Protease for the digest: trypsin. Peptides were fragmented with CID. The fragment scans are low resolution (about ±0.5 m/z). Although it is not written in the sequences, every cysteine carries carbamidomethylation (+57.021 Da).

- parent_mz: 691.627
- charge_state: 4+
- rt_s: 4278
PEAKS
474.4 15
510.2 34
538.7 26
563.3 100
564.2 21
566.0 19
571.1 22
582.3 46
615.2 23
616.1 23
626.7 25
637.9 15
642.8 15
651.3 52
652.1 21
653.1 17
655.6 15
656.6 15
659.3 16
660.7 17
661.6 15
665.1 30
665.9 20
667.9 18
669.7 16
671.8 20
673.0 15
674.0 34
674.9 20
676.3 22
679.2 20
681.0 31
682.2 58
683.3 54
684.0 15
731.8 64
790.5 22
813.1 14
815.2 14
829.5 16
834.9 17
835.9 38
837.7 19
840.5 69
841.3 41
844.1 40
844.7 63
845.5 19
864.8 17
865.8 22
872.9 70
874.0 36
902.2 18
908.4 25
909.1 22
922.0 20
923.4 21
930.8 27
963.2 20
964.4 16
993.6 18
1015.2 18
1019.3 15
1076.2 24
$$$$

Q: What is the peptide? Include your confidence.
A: PFPSHVIGLAGPGAGAAEVIPHIEADLK [confident, 99%]

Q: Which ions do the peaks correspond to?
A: {"510.2": "b10++", "538.7": "b11++", "563.3": "y17+++", "566.0": "b5+", "582.3": "y18+++", "651.3": "b14++", "665.1": "b6+", "731.8": "y14++", "815.2": "b18++", "840.5": "y26+++", "844.7": "y17++", "864.8": "b19++", "872.9": "y18++", "908.4": "y19++", "993.6": "y21++", "1019.3": "b10+"}

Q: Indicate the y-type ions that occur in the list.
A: y14, y17, y18, y19, y21 and y26.

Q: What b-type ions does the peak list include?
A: b5, b6, b10, b11, b14, b18 and b19.

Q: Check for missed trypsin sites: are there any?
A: None were missed.

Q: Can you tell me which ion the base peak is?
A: The peak at m/z 563.3 is y17+++: the last 17 residues (PGAGAAEVIPHIEADLK), charge 3+.